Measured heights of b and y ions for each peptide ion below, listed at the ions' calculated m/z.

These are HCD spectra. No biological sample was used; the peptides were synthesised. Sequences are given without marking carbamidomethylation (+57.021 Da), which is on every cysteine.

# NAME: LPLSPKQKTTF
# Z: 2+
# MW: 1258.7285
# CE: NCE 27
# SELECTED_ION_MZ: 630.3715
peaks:
- 166.086	10% [y1]
- 211.144	26% [b2]
- 267.134	21% [y2]
- 324.228	11% [b3]
- 368.182	3% [y3]
- 411.260	17% [b4]
- 425.245	5% [y7++]
- 468.761	12% [y8++]
- 496.277	5% [y4]
- 497.308	13% [b9++]
- 525.303	10% [y9++]
- 573.830	100% [y10++]
- 624.335	4% [y5]
- 636.408	2% [b6]
- 752.430	2% [y6]
- 764.466	2% [b7]
- 849.483	37% [y7]
- 892.561	11% [b8]
- 936.515	27% [y8]
- 993.609	9% [b9]
- 1049.599	17% [y9]
- 1146.652	5% [y10]

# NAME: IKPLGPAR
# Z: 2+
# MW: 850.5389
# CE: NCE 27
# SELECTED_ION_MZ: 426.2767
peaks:
- 242.186	13% [b2]
- 305.687	37% [y6++]
- 369.735	8% [y7++]
- 400.230	8% [y4]
- 513.314	4% [y5]
- 610.367	100% [y6]

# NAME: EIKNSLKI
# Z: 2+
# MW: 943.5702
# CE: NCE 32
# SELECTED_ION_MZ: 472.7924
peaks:
- 132.102	65% [y1]
- 243.134	12% [b2]
- 260.197	100% [y2]
- 351.729	26% [y6++]
- 407.245	71% [b7++]
- 408.271	15% [y7++]
- 460.313	12% [y4]
- 574.356	44% [y5]
- 685.388	21% [b6]
- 702.451	68% [y6]
- 813.483	21% [b7]

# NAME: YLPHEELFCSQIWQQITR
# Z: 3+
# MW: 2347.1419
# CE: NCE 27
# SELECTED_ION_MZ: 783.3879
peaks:
- 175.119	10% [y1]
- 276.167	17% [y2]
- 277.155	6% [b2]
- 389.251	7% [y3]
- 416.227	13% [y6++]
- 472.769	2% [y7++]
- 515.256	2% [b8++]
- 517.309	25% [y4]
- 595.271	6% [b9++]
- 638.787	6% [b10++]
- 640.309	1% [b5]
- 645.368	35% [y5]
- 702.816	16% [b11++]
- 759.358	10% [b12++]
- 769.352	5% [b6]
- 831.447	100% [y6]
- 852.398	4% [b13++]
- 882.436	15% [b7]
- 916.427	2% [b14++]
- 944.531	31% [y7]
- 980.457	5% [b15++]
- 1029.504	24% [b8]
- 1036.505	7% [y16++]
- 1036.999	5% [b16++]
- 1072.590	8% [y8]
- 1159.622	11% [y9]
- 1189.535	8% [b9]
- 1276.567	2% [b10]
- 1319.652	2% [y10]
- 1404.625	15% [b11]
- 1517.709	12% [b12]

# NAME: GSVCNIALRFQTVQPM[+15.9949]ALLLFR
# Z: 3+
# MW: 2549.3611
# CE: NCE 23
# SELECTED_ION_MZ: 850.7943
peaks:
- 175.119	6% [y1]
- 322.187	5% [y2]
- 435.271	6% [y3]
- 488.786	61% [y8++]
- 548.355	7% [y4]
- 552.815	5% [y9++]
- 602.350	4% [y10++]
- 623.822	9% [b11++]
- 631.287	10% [b6]
- 674.346	21% [b12++]
- 702.324	6% [b7]
- 723.880	14% [b13++]
- 787.909	27% [b14++]
- 868.487	14% [y14++]
- 925.029	12% [y15++]
- 960.548	39% [y16++]
- 971.509	11% [b9]
- 976.565	100% [y8]
- 1017.090	8% [y17++]
- 1058.556	4% [b19++]
- 1074.112	18% [y18++]
- 1104.623	35% [y9]
- 1118.578	6% [b10]
- 1154.127	14% [y19++]
- 1203.661	7% [y20++]
- 1246.636	5% [b11]
- 1304.740	5% [y11]
- 1347.684	5% [b12]
- 1446.752	10% [b13]
- 1574.811	13% [b14]

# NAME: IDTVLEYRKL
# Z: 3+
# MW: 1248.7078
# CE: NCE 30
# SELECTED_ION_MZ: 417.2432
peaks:
- 132.102	2% [y1]
- 229.118	14% [b2]
- 260.197	4% [y2]
- 290.184	4% [y4++]
- 330.166	2% [b3]
- 354.706	4% [y5++]
- 411.248	32% [y6++]
- 416.298	6% [y3]
- 429.234	4% [b4]
- 460.782	17% [y7++]
- 511.306	14% [y8++]
- 559.814	16% [b9++]
- 568.819	43% [y9++]
- 579.361	41% [y4]
- 708.404	65% [y5]
- 821.488	100% [y6]
- 920.556	17% [y7]

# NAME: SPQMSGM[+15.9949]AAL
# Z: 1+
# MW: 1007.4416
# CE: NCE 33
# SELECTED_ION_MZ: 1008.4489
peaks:
- 132.102	5% [y1]
- 185.092	24% [b2]
- 274.176	7% [y3]
- 313.151	100% [b3]
- 444.191	77% [b4]
- 531.223	43% [b5]
- 588.245	29% [b6]
- 696.305	9% [y7]
- 735.280	25% [b7]
- 806.317	26% [b8]
- 877.354	18% [b9]
- 921.417	12% [y9]

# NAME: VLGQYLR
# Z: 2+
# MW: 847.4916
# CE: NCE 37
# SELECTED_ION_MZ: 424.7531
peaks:
- 175.119	25% [y1]
- 213.160	8% [b2]
- 288.203	4% [y2]
- 451.266	10% [y3]
- 579.325	7% [y4]
- 636.346	100% [y5]
- 749.430	29% [y6]

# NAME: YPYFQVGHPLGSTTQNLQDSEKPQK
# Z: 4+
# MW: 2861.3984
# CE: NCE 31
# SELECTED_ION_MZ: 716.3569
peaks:
- 147.113	12% [y1]
- 261.123	52% [b2]
- 275.171	5% [y2]
- 358.701	5% [y6++]
- 372.224	91% [y3]
- 416.214	8% [y7++]
- 424.187	14% [b3]
- 480.243	10% [y8++]
- 496.735	13% [b8++]
- 500.319	24% [y4]
- 536.785	13% [y9++]
- 545.261	5% [b9++]
- 554.276	2% [y15+++]
- 571.255	11% [b4]
- 593.807	10% [y10++]
- 601.803	8% [b10++]
- 624.322	14% [y17+++]
- 629.362	10% [y5]
- 630.314	6% [b11++]
- 657.836	2% [y11++]
- 673.830	7% [b12++]
- 699.314	7% [b5]
- 708.360	5% [y12++]
- 716.394	58% [y6]
- 722.038	2% [y20+++]
- 724.354	9% [b13++]
- 758.884	4% [y13++]
- 764.724	4% [y21+++]
- 774.878	10% [b14++]
- 798.382	8% [b6]
- 802.400	5% [y14++]
- 813.747	12% [y22+++]
- 830.910	27% [y15++]
- 831.421	100% [y7]
- 838.907	24% [b15++]
- 855.404	7% [b7]
- 863.419	3% [b23+++]
- 868.101	12% [y23+++]
- 887.453	14% [y16++]
- 895.928	29% [b16++]
- 900.452	5% [y24+++]
- 935.979	32% [y17++]
- 952.471	3% [b17++]
- 959.479	56% [y8]
- 992.462	26% [b8]
- 1004.508	2% [y18++]
- 1016.500	2% [b18++]
- 1033.019	6% [y19++]
- 1072.563	18% [y9]
- 1082.553	5% [y20++]
- 1089.515	3% [b9]
- 1146.583	2% [y21++]
- 1186.606	12% [y10]
- 1202.599	4% [b10]
- 1220.117	2% [y22++]
- 1259.621	2% [b11]
- 1314.665	2% [y11]
- 1415.713	2% [y12]

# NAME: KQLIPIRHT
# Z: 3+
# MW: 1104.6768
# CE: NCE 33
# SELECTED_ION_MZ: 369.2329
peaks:
- 120.066	23% [y1]
- 129.066	5% [y2++]
- 257.124	14% [y2]
- 257.161	12% [b2]
- 312.185	85% [y5++]
- 368.727	3% [y6++]
- 370.245	52% [b3]
- 413.226	24% [y3]
- 425.269	2% [y7++]
- 483.329	10% [b4]
- 526.310	20% [y4]
- 623.362	100% [y5]
- 736.446	9% [y6]
- 849.531	2% [y7]

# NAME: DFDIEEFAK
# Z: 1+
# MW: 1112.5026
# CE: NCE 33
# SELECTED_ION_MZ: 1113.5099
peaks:
- 147.113	14% [y1]
- 218.150	12% [y2]
- 263.103	19% [b2]
- 365.218	37% [y3]
- 378.130	100% [b3]
- 491.214	23% [b4]
- 494.261	25% [y4]
- 620.256	23% [b5]
- 623.304	20% [y5]
- 736.388	15% [y6]
- 749.299	23% [b6]
- 851.415	4% [y7]
- 896.367	4% [b7]
- 998.483	5% [y8]

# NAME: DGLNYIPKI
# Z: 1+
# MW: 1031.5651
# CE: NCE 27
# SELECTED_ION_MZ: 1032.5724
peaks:
- 260.197	7% [y2]
- 357.250	100% [y3]
- 400.183	22% [b4]
- 470.334	15% [y4]
- 563.246	91% [b5]
- 633.397	4% [y5]
- 676.330	29% [b6]
- 747.440	4% [y6]
- 917.545	8% [y8]

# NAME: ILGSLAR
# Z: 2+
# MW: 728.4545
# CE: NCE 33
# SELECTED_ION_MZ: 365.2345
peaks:
- 175.119	46% [y1]
- 227.175	5% [b2]
- 246.156	3% [y2]
- 359.240	1% [y3]
- 446.272	6% [y4]
- 503.294	100% [y5]
- 616.378	52% [y6]